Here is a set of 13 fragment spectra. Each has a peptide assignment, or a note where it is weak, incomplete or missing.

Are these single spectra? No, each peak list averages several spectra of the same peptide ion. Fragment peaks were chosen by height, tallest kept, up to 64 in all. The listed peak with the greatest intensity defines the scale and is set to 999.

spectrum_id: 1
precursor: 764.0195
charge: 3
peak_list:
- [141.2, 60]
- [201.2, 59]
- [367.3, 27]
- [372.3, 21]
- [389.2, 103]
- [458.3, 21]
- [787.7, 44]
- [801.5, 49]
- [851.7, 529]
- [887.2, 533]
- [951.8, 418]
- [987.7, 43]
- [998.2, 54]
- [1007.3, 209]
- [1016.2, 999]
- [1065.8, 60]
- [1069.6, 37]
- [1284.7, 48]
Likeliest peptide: C[+57.0215]VEEAGADRPSMGEVVGEIER, 90%
Monoisotopic mass: 2289.0365 Da
Interpreted peaks:
* 801.5 = y7
* 987.7 = y9
* 787.7 = y14^2
* 851.7 = y16^2
* 887.2 = y17^2
* 951.8 = y18^2
* 1016.2 = y19^2
* 1065.8 = y20^2
* 389.2 = b3
* 1284.7 = y12-H2O
* 1007.3 = y19-H2O^2

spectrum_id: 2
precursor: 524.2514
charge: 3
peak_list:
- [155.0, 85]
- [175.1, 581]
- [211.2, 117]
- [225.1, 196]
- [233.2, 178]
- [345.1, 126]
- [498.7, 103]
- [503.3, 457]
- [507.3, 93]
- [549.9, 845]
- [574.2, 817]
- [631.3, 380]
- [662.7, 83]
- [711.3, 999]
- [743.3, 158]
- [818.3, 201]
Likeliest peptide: DPLFYSHHANVDR, 90%
Monoisotopic mass: 1569.7324 Da
Interpreted peaks:
* 175.1 = y1
* 503.3 = y4
* 574.2 = y5
* 711.3 = y6
* 549.9 = y9^2

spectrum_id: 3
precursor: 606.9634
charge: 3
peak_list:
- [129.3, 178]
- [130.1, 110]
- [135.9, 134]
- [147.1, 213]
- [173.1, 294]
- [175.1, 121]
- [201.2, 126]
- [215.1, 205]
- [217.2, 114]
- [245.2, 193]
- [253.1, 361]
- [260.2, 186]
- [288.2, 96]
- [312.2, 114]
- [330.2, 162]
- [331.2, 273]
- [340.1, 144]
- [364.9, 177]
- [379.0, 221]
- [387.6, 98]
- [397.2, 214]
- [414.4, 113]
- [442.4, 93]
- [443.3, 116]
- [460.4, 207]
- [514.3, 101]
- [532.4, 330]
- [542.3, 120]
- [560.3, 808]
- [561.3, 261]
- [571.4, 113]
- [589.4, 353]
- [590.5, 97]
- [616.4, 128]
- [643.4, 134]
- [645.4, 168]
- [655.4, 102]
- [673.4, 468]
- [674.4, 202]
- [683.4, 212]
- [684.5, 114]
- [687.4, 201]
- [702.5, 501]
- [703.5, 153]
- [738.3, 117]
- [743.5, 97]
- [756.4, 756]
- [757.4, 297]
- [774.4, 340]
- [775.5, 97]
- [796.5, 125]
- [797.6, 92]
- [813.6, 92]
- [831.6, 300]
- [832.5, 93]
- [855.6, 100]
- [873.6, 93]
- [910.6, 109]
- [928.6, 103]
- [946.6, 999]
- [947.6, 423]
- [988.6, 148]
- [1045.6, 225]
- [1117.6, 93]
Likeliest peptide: DHSGYITVDELEEALK, 99%
Monoisotopic mass: 1817.8683 Da
Interpreted peaks:
* 147.1 = y1
* 260.2 = y2
* 331.2 = y3
* 460.4 = y4
* 589.4 = y5
* 702.5 = y6
* 831.6 = y7
* 946.6 = y8
* 1045.6 = y9
* 253.1 = b2
* 340.1 = b3
* 397.2 = b4
* 560.3 = b5
* 673.4 = b6
* 774.4 = b7
* 873.6 = b8
* 988.6 = b9
* 1117.6 = b10
* 442.4 = y4-H2O
* 443.3 = y4-NH3
* 571.4 = y5-H2O
* 542.3 = b5-H2O
* 756.4 = b7-H2O
* 312.2 = a3
* 645.4 = a6
* 561.3 = b5 13C
* 590.5 = y5 13C
* 674.4 = b6 13C
* 703.5 = y6 13C
* 757.4 = b7-H2O 13C
* 775.5 = b7 13C
* 832.5 = y7 13C
* 947.6 = y8 13C

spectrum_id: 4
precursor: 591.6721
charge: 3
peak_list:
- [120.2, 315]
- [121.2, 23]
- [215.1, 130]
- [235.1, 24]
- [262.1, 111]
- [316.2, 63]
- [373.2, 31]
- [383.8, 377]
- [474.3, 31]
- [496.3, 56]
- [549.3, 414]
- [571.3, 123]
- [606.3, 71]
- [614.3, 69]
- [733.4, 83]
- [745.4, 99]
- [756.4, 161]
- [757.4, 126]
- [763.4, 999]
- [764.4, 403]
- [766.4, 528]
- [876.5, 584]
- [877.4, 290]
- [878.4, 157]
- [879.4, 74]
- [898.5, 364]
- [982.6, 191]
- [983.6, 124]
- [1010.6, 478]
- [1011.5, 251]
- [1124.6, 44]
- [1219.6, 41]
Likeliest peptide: ARPSLASTLLITTWSR, 90%
Monoisotopic mass: 1771.9945 Da
Interpreted peaks:
* 262.1 = y2
* 549.3 = y4
* 763.4 = y6
* 876.5 = y7
* 1010.6 = b10
* 756.4 = b14^2
* 745.4 = y6-H2O
* 373.2 = y6-H2O^2
* 766.4 = b8-H2O
* 383.8 = b8-H2O^2
* 982.6 = a10
* 764.4 = y6 13C
* 877.4 = y7 13C
* 1011.5 = b10 13C

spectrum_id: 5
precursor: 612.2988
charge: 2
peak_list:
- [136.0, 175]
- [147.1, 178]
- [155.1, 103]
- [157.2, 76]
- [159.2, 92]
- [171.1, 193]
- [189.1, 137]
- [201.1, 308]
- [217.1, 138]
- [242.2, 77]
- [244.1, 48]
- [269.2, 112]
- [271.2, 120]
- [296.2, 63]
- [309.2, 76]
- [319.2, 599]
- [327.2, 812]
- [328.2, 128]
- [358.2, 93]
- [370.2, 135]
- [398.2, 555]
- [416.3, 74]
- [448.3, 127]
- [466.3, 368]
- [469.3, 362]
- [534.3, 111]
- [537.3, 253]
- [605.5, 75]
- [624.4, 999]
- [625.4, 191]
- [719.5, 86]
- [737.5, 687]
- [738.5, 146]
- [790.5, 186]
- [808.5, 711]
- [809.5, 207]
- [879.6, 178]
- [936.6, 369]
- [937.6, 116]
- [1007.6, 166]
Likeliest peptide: ESAGAAISAFN[+0.9840]GK, 99%
Monoisotopic mass: 1222.5830 Da
Interpreted peaks:
* 147.1 = y1
* 319.2 = y3
* 466.3 = y4
* 537.3 = y5
* 624.4 = y6
* 737.5 = y7
* 808.5 = y8
* 879.6 = y9
* 936.6 = y10
* 1007.6 = y11
* 217.1 = b2
* 416.3 = b5
* 448.3 = y4-H2O
* 719.5 = y7-H2O
* 790.5 = y8-H2O
* 327.2 = b4-H2O
* 398.2 = b5-H2O
* 189.1 = a2
* 625.4 = y6 13C
* 738.5 = y7 13C
* 809.5 = y8 13C
* 937.6 = y10 13C

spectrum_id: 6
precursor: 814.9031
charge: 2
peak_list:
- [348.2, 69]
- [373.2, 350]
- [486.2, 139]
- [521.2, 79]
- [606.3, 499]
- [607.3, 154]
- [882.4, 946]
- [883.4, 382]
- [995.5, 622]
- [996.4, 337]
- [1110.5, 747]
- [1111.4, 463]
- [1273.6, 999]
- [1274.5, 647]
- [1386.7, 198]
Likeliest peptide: ELIYDLFEAATGMR, 90%
Monoisotopic mass: 1627.7916 Da
Interpreted peaks:
* 606.3 = y6
* 882.4 = y8
* 995.5 = y9
* 1110.5 = y10
* 1273.6 = y11
* 1386.7 = y12
* 607.3 = y6 13C
* 883.4 = y8 13C
* 996.4 = y9 13C
* 1111.4 = y10 13C
* 1274.5 = y11 13C

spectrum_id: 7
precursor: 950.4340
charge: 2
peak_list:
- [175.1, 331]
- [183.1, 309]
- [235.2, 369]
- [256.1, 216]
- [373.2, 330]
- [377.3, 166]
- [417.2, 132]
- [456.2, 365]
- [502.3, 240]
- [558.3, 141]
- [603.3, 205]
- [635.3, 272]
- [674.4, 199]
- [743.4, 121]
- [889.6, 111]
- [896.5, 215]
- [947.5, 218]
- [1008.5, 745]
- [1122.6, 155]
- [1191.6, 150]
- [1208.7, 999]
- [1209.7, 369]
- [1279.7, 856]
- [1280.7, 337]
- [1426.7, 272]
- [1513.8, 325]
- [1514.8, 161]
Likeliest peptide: EAGESFASLLNDFQEDK, 90%
Monoisotopic mass: 1898.8534 Da; Taxon: Zea mays
Interpreted peaks:
* 1008.5 = y8
* 1208.7 = y10
* 1279.7 = y11
* 1426.7 = y12
* 1513.8 = y13
* 373.2 = y3-H2O
* 502.3 = y4-NH3
* 1191.6 = y10-NH3
* 183.1 = b2-H2O
* 456.2 = b5-H2O
* 603.3 = b6-H2O
* 674.4 = b7-H2O
* 1209.7 = y10 13C
* 1280.7 = y11 13C
* 1514.8 = y13 13C

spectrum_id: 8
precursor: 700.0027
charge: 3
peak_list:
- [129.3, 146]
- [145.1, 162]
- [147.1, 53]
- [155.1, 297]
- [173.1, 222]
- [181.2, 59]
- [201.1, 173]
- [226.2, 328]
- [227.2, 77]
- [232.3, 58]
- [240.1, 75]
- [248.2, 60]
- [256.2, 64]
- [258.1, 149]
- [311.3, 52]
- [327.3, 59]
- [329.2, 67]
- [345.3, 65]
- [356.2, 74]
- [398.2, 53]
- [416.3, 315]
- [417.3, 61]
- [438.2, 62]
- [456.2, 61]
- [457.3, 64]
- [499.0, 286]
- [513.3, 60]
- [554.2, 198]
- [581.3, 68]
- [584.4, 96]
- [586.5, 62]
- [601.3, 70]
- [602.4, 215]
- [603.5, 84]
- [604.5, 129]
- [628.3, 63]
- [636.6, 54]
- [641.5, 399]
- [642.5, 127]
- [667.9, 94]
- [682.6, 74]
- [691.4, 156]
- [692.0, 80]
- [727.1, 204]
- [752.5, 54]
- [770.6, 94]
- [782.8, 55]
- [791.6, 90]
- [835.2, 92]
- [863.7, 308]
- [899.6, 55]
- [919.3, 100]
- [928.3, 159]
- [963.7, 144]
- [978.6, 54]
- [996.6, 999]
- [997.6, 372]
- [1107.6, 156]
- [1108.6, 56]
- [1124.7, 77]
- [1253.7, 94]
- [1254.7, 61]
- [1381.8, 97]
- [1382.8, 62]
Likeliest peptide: ATAEGSEAGAEQPEEPKPATK, 99%
Monoisotopic mass: 2096.9862 Da
Interpreted peaks:
* 147.1 = y1
* 248.2 = y2
* 416.3 = y4
* 641.5 = y6
* 770.6 = y7
* 899.6 = y8
* 996.6 = y9
* 499.0 = y9^2
* 1124.7 = y10
* 1253.7 = y11
* 1381.8 = y13
* 691.4 = y13^2
* 727.1 = y14^2
* 791.6 = y15^2
* 835.2 = y16^2
* 863.7 = y17^2
* 928.3 = y18^2
* 963.7 = y19^2
* 173.1 = b2
* 398.2 = y4-H2O
* 752.5 = y7-H2O
* 978.6 = y9-H2O
* 1107.6 = y10-NH3
* 682.6 = y13-H2O^2
* 919.3 = y18-H2O^2
* 155.1 = b2-H2O
* 226.2 = b3-H2O
* 628.3 = b7-H2O
* 145.1 = a2
* 345.3 = a4
* 417.3 = y4 13C
* 642.5 = y6 13C
* 997.6 = y9 13C
* 1108.6 = y10-NH3 13C
* 1254.7 = y11 13C
* 1382.8 = y13 13C

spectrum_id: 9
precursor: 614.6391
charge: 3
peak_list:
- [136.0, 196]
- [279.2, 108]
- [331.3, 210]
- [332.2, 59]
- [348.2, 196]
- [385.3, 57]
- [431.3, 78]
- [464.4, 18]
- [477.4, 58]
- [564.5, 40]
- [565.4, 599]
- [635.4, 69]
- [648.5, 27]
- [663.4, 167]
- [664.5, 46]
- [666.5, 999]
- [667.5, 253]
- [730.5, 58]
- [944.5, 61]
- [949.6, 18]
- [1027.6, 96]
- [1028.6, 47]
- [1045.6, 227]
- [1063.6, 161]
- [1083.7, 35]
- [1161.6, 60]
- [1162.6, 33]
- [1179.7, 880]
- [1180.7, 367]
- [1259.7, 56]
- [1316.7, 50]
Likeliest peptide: ADEPIHPDSTITYAGVR, 90%
Monoisotopic mass: 1840.8955 Da
Interpreted peaks:
* 331.3 = y3
* 565.4 = y5
* 666.5 = y6
* 1179.7 = y11
* 1316.7 = y12
* 477.4 = y13^3
* 663.4 = b6
* 1063.6 = b10
* 648.5 = y6-H2O
* 949.6 = y9-H2O
* 1161.6 = y11-H2O
* 944.5 = b9-H2O
* 1045.6 = b10-H2O
* 1259.7 = b12-H2O
* 635.4 = a6
* 136.0 = immonium Y
* 664.5 = b6 13C
* 667.5 = y6 13C
* 1180.7 = y11 13C

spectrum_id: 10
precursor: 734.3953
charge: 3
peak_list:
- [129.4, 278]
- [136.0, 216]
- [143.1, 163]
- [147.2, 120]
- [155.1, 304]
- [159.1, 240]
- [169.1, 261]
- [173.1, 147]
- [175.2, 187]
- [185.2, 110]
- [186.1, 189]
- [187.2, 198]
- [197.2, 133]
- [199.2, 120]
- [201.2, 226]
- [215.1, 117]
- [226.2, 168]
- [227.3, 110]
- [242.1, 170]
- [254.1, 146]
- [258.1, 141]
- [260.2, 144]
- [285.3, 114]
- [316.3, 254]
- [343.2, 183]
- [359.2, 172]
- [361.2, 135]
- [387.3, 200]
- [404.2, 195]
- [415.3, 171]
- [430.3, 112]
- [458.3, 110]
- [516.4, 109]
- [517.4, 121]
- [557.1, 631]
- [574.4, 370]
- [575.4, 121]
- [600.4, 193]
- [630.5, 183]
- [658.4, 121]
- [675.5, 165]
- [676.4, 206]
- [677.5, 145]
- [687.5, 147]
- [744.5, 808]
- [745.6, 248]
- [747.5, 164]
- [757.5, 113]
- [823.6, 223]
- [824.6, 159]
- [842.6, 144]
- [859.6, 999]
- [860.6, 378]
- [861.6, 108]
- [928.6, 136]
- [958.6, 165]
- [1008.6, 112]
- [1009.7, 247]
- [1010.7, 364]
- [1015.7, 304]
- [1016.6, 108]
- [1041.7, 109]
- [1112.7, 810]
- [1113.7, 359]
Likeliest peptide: AAVTPAFVGQFPGVN[+0.9840]GLGISAAR, 99%
Monoisotopic mass: 2200.1641 Da
Interpreted peaks:
* 175.2 = y1
* 404.2 = y4
* 517.4 = y5
* 574.4 = y6
* 687.5 = y7
* 744.5 = y8
* 859.6 = y9
* 430.3 = y9^2
* 958.6 = y10
* 1015.7 = y11
* 1112.7 = y12
* 557.1 = y12^2
* 630.5 = y13^2
* 143.1 = b2
* 242.1 = b3
* 343.2 = b4
* 658.4 = b7
* 757.5 = b8
* 387.3 = y4-NH3
* 575.4 = y6 13C
* 745.6 = y8 13C
* 860.6 = y9 13C
* 1016.6 = y11 13C
* 1113.7 = y12 13C

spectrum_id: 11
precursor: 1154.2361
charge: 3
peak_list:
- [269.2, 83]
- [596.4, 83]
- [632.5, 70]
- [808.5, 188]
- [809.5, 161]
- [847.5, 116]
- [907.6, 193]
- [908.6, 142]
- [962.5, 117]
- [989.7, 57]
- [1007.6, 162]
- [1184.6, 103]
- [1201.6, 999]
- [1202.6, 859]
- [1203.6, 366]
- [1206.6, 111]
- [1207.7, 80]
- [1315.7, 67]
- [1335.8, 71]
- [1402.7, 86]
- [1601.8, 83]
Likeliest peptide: ENNHTVIVVAEGAGQDLIAQSIPAADQQDASGNK, 60%
Interpreted peaks:
* 847.5 = y8
* 962.5 = y9
* 1201.6 = y12
* 596.4 = b5
* 808.5 = b7
* 907.6 = b8
* 1206.6 = b11
* 632.5 = b12^2
* 1184.6 = y12-NH3
* 989.7 = b9-NH3
* 908.6 = b8 13C
* 1202.6 = y12 13C
* 1207.7 = b11 13C

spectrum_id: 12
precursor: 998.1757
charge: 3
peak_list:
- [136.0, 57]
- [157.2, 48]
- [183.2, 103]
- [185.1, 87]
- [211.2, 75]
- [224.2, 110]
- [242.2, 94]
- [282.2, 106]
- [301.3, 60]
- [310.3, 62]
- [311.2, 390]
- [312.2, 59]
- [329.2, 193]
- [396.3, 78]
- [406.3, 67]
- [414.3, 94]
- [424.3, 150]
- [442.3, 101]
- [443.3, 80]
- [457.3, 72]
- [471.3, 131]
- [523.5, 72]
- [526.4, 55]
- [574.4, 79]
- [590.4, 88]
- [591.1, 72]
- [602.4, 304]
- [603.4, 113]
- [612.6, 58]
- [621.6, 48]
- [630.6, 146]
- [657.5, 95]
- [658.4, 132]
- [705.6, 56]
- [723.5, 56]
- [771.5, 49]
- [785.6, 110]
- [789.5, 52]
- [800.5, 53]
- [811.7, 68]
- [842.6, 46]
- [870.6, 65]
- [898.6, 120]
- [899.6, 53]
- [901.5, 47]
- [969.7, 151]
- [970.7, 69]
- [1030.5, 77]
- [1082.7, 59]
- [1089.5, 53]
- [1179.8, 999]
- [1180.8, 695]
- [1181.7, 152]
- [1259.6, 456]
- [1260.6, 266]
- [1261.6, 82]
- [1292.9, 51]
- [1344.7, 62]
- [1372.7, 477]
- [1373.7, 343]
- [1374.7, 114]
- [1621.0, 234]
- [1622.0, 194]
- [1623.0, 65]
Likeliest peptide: AVYHMPTTENDIPSGSIPLALQSLFYK, 99%
Monoisotopic mass: 2991.5052 Da
Interpreted peaks:
* 310.3 = y2
* 457.3 = y3
* 657.5 = y5
* 329.2 = y5^2
* 785.6 = y6
* 898.6 = y7
* 969.7 = y8
* 1082.7 = y9
* 1179.8 = y10
* 590.4 = y10^2
* 1292.9 = y11
* 1621.0 = y15
* 471.3 = b4
* 602.4 = b5
* 800.5 = b7
* 901.5 = b8
* 1030.5 = b9
* 1259.6 = b11
* 630.6 = b11^2
* 1372.7 = b12
* 442.3 = b8-H2O^2
* 574.4 = a5
* 1344.7 = a12
* 136.0 = immonium Y
* 603.4 = b5 13C
* 899.6 = y7 13C
* 970.7 = y8 13C
* 1180.8 = y10 13C
* 1260.6 = b11 13C
* 1373.7 = b12 13C
* 1622.0 = y15 13C

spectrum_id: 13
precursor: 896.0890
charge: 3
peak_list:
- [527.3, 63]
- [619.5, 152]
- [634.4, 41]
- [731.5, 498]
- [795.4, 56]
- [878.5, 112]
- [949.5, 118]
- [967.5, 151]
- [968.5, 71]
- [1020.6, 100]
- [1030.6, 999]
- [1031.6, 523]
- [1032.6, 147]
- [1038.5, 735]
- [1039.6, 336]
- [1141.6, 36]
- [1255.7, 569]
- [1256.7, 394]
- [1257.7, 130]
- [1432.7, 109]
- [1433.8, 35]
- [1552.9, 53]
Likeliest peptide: DGTHDPATTAAPPAGAPQPAMPSAETAR, 90%
Monoisotopic mass: 2685.2453 Da
Interpreted peaks:
* 634.4 = y6
* 731.5 = y7
* 1030.6 = y10
* 1255.7 = y12
* 795.4 = b8
* 967.5 = b10
* 1038.5 = b11
* 1141.6 = y11-NH3
* 619.5 = y12-H2O^2
* 878.5 = b9-H2O
* 949.5 = b10-H2O
* 1020.6 = b11-H2O
* 968.5 = b10 13C
* 1031.6 = y10 13C
* 1039.6 = b11 13C

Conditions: The specimen is from Zea mays. MS2 fragmentation method: HCD. Fragment m/z values are accurate only to about 0.5.